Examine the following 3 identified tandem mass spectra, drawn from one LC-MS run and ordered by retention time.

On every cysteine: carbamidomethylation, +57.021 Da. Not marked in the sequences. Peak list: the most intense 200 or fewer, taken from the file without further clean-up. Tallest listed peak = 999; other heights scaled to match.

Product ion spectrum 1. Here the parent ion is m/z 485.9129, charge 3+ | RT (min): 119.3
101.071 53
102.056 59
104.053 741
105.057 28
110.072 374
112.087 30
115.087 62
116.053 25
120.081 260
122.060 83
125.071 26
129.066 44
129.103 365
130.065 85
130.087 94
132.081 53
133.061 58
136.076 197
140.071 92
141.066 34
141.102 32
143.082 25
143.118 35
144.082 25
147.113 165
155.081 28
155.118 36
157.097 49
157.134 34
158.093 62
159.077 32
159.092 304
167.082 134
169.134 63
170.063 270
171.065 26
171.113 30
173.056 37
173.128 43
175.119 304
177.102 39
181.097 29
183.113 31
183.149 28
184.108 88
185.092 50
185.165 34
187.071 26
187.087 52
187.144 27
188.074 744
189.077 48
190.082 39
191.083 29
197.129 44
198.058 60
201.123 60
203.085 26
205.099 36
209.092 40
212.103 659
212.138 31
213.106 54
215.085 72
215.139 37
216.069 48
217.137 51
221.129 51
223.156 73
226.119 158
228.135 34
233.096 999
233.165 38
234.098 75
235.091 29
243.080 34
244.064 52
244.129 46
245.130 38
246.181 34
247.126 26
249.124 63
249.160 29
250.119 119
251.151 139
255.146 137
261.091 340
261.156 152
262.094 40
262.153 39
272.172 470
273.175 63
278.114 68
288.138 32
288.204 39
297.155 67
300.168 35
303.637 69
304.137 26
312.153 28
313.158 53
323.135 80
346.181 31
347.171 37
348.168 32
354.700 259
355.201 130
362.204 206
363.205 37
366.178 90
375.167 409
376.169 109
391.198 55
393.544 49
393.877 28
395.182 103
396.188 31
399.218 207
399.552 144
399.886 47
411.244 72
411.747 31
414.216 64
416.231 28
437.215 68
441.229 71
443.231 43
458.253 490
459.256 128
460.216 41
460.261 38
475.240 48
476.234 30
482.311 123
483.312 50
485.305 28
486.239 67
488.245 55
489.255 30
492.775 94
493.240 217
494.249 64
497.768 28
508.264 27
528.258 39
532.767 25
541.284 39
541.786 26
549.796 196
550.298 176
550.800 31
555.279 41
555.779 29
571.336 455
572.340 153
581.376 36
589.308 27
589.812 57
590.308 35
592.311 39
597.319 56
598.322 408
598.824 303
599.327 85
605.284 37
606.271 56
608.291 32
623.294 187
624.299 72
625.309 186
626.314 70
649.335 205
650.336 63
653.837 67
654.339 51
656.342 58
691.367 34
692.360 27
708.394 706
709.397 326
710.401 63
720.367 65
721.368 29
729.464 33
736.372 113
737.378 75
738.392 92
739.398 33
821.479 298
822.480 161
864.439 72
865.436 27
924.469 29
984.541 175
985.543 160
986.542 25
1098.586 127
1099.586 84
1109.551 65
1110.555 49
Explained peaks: 175.119 (y1); 272.172 (y2); 458.253 (y3); 571.336 (y4); 708.394 (y5); 354.700 (y5++); 821.479 (y6); 411.244 (y6++); 984.541 (y7); 492.775 (y7++); 1098.586 (y8); 549.796 (y8++); 598.322 (y9++); 399.218 (y9+++); 261.091 (b2); 158.093 (y1-NH3); 255.146 (y2-NH3); 441.229 (y3-NH3); 691.367 (y5-NH3); 541.284 (y8-NH3++); 589.812 (y9-NH3++); 653.837 (y10-H2O++); 243.080 (b2-H2O); 233.096 (a2); 184.108 (internal PN-CO); 212.103 (internal PN); 223.156 (internal LH-CO); 250.119 (internal NY-CO); 251.151 (internal LH); 278.114 (internal NY); 375.167 (internal PNY); 391.198 (internal NYL); 414.216 (internal YLH); 528.258 (internal NYLH); 625.309 (internal PNYLH); 738.392 (internal PNYLHI); 102.056 (immonium E); 104.053 (immonium M); 110.072 (immonium H); 112.087 (immonium R-NH3); 136.076 (immonium Y); 159.092 (immonium W); 105.057 (immonium M M+1); 213.106 (internal PN M+1); 234.098 (a2 M+1); 262.094 (b2 M+1); 273.175 (y2 M+1); 355.201 (y5++ M+1); 376.169 (internal PNY M+1); 399.552 (y9+++ M+1); 399.886 (y9+++ M+2); 411.747 (y6++ M+1); 459.256 (y3 M+1); 460.261 (y3 M+2); 541.786 (y8-NH3++ M+1); 550.298 (y8++ M+1); 550.800 (y8++ M+2); 572.340 (y4 M+1); 590.308 (y9-NH3++ M+1); 598.824 (y9++ M+1); 599.327 (y9++ M+2); 626.314 (internal PNYLH M+1); 654.339 (y10-H2O++ M+1); 709.397 (y5 M+1); 710.401 (y5 M+2); 739.398 (internal PNYLHI M+1); 822.480 (y6 M+1); 985.543 (y7 M+1); 986.542 (y7 M+2); 1099.586 (y8 M+1)
Best hit: MEPNYLHIWPR (confidence 99%)
Residues whose order the peaks leave open: M1-E2

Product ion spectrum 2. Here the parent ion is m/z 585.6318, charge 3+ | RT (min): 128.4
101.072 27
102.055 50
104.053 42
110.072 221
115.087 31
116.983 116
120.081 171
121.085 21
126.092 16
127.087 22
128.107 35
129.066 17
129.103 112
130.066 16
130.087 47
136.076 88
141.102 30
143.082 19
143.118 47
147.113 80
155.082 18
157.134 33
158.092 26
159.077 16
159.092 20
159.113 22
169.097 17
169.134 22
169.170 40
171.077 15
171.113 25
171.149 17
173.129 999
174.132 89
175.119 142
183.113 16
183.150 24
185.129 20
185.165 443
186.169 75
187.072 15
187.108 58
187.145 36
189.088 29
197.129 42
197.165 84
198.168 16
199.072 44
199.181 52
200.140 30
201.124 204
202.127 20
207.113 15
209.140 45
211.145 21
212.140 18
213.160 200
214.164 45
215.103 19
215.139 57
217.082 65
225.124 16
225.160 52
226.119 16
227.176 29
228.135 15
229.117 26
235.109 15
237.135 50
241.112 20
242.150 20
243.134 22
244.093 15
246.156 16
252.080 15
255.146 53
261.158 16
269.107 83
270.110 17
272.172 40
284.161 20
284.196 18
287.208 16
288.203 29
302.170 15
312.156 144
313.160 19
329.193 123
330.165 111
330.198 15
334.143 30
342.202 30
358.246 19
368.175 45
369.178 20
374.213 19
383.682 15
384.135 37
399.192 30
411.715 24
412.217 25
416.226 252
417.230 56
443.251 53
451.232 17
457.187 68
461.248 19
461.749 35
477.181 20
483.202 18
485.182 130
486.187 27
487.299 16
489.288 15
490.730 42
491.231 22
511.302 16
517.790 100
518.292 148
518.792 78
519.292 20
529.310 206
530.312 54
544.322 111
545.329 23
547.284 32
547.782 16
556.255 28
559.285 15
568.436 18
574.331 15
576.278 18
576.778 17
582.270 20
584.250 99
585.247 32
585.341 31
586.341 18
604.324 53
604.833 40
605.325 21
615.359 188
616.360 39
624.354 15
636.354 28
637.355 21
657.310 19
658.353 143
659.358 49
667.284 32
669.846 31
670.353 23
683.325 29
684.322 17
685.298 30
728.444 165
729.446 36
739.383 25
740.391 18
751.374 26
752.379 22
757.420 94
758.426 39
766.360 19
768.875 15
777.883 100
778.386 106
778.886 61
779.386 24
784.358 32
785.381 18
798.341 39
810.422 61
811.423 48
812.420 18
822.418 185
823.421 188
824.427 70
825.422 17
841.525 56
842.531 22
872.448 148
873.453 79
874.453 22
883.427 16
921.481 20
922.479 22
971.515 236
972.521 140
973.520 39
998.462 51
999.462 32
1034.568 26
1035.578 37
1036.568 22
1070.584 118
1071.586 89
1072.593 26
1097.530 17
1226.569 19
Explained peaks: 175.119 (y1); 272.172 (y2); 329.193 (y3); 416.226 (y4); 529.310 (y5); 658.353 (y6); 757.420 (y7); 872.448 (y8); 971.515 (y9); 1070.584 (y10); 604.324 (y11++); 669.846 (y12++); 777.883 (y14++); 201.124 (b2); 302.170 (b3); 685.298 (b6); 883.427 (b8); 998.462 (b9); 1097.530 (b10); 1226.569 (b11); 158.092 (y1-NH3); 255.146 (y2-NH3); 511.302 (y5-H2O); 768.875 (y14-H2O++); 183.113 (b2-H2O); 284.161 (b3-H2O); 399.192 (b4-H2O); 667.284 (b6-H2O); 334.143 (b6-H2O++); 766.360 (b7-H2O); 383.682 (b7-H2O++); 490.730 (b9-H2O++); 173.129 (a2); 127.087 (internal GP-CO); 155.082 (internal GP); 187.108 (internal VD-CO); 187.145 (internal LT-CO); 189.088 (internal TD-CO); 197.129 (internal LT-H2O); 199.072 (internal TD-H2O); 209.140 (internal HV-CO); 215.103 (internal VD); 215.139 (internal LT); 217.082 (internal TD); 225.124 (internal EL-H2O); 229.117 (internal VE); 237.135 (internal HV); 241.112 (internal MH-CO); 243.134 (internal EL); 269.107 (internal MH); 312.156 (internal LTD-H2O); 330.165 (internal LTD); 342.202 (internal VEL); 368.175 (internal MHV); 384.135 (internal DMH); 451.232 (internal HVVD); 483.202 (internal DMHV); 485.182 (internal TDMH); 102.055 (immonium E); 104.053 (immonium M); 110.072 (immonium H); 174.132 (a2 M+1); 202.127 (b2 M+1); 270.110 (internal MH M+1); 313.160 (internal LTD-H2O M+1); 330.198 (y3 M+1); 369.178 (internal MHV M+1); 417.230 (y4 M+1); 486.187 (internal TDMH M+1); 491.231 (b9-H2O++ M+1); 530.312 (y5 M+1); 659.358 (y6 M+1); 670.353 (y12++ M+1); 758.426 (y7 M+1); 778.386 (y14++ M+1); 778.886 (y14++ M+2); 779.386 (y14++ M+3); 873.453 (y8 M+1); 874.453 (y8 M+2); 972.521 (y9 M+1); 973.520 (y9 M+2); 999.462 (b9 M+1); 1071.586 (y10 M+1); 1072.593 (y10 M+2)
Best hit: SLTDMHVVDVELSGPR (confidence 99%)
Residues whose order the peaks leave open: S1-L2

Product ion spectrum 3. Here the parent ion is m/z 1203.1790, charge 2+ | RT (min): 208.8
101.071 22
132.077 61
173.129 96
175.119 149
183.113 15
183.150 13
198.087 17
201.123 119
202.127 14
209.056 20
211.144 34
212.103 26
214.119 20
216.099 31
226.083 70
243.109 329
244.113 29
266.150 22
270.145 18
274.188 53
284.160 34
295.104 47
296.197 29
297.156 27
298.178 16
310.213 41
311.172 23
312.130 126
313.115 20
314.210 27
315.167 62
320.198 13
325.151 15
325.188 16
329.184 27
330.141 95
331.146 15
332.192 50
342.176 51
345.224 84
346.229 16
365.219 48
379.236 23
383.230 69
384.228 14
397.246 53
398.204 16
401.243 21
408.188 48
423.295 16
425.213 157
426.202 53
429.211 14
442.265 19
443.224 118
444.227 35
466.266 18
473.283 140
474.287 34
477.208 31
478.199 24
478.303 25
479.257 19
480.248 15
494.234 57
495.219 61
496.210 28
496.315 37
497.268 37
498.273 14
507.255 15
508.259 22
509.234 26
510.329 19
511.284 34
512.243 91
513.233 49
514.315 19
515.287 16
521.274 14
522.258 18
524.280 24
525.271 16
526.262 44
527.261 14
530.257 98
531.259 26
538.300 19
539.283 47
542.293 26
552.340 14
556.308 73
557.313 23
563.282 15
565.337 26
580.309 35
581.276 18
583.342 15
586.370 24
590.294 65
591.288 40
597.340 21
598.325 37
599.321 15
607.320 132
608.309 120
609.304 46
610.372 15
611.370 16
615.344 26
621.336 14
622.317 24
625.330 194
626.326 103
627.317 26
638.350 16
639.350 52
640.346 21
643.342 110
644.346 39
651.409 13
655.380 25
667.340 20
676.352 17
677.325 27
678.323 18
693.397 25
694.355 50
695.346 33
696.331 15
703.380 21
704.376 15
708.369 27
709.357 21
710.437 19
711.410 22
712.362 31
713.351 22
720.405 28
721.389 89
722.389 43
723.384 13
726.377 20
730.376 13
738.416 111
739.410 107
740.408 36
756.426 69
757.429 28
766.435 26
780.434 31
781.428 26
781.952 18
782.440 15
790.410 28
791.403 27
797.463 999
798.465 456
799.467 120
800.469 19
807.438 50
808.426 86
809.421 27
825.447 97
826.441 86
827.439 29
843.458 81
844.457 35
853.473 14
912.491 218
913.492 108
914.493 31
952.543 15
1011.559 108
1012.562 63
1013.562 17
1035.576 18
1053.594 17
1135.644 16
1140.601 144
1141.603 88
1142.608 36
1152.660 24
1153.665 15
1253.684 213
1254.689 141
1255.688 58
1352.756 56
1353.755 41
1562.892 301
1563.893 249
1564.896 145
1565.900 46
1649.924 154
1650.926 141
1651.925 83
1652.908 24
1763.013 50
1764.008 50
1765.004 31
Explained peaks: 175.119 (y1); 274.188 (y2); 345.224 (y3); 473.283 (y4); 586.370 (y5); 797.463 (y7); 912.491 (y8); 1011.559 (y9); 1140.601 (y10); 1253.684 (y11); 1352.756 (y12); 1562.892 (y14); 781.952 (y14++); 1649.924 (y15); 1763.013 (y16); 201.123 (b2); 315.167 (b3); 443.224 (b4); 530.257 (b5); 643.342 (b6); 756.426 (b7); 843.458 (b8); 1053.594 (b10); 1152.660 (b11); 780.434 (y7-NH3); 183.113 (b2-H2O); 297.156 (b3-H2O); 425.213 (b4-H2O); 426.202 (b4-NH3); 512.243 (b5-H2O); 513.233 (b5-NH3); 625.330 (b6-H2O); 738.416 (b7-H2O); 825.447 (b8-H2O); 1035.576 (b10-H2O); 1135.644 (b11-NH3); 173.129 (a2); 615.344 (a6); 183.150 (internal PL-CO); 198.087 (internal QS-H2O); 211.144 (internal PL); 212.103 (internal PN); 214.119 (internal VN); 216.099 (internal QS); 243.109 (internal NQ); 296.197 (internal SLL-H2O); 298.178 (internal LSP); 310.213 (internal PLV); 311.172 (internal QSL-H2O); 312.130 (internal NQS-H2O); 314.210 (internal SLL); 325.188 (internal PNI); 329.184 (internal QSL); 330.141 (internal NQS); 342.176 (internal VNQ); 397.246 (internal SPLV); 423.295 (internal PLVL); 429.211 (internal VNQS); 442.265 (internal QSLL); 524.280 (internal PNIQA); 552.340 (internal PLVLE); 651.409 (internal PLVLEV); 101.071 (immonium Q); 202.127 (b2 M+1); 244.113 (internal NQ M+1); 331.146 (internal NQS M+1); 346.229 (y3 M+1); 444.227 (b4 M+1); 474.287 (y4 M+1); 531.259 (b5 M+1); 644.346 (b6 M+1); 757.429 (b7 M+1); 798.465 (y7 M+1); 799.467 (y7 M+2); 800.469 (y7 M+3); 844.457 (b8 M+1); 913.492 (y8 M+1); 914.493 (y8 M+2); 1012.562 (y9 M+1); 1013.562 (y9 M+2); 1141.603 (y10 M+1); 1142.608 (y10 M+2); 1153.665 (b11 M+1); 1254.689 (y11 M+1); 1255.688 (y11 M+2); 1353.755 (y12 M+1); 1563.893 (y14 M+1); 1564.896 (y14 M+2); 1565.900 (y14 M+3); 1650.926 (y15 M+1); 1651.925 (y15 M+2); 1764.008 (y16 M+1); 1765.004 (y16 M+2)
Best hit: TVNQSLLSPLVLEVDPNIQAVR (confidence 99%)
Residues whose order the peaks leave open: T1-V2, P9-L10, P16-N17

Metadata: The sample was prepared from Homo sapiens. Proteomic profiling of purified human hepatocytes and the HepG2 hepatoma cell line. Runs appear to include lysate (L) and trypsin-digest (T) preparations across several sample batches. Sample conditions: method: Q Exactive, LC-MS/MS. Precursor fragmentation: HCD.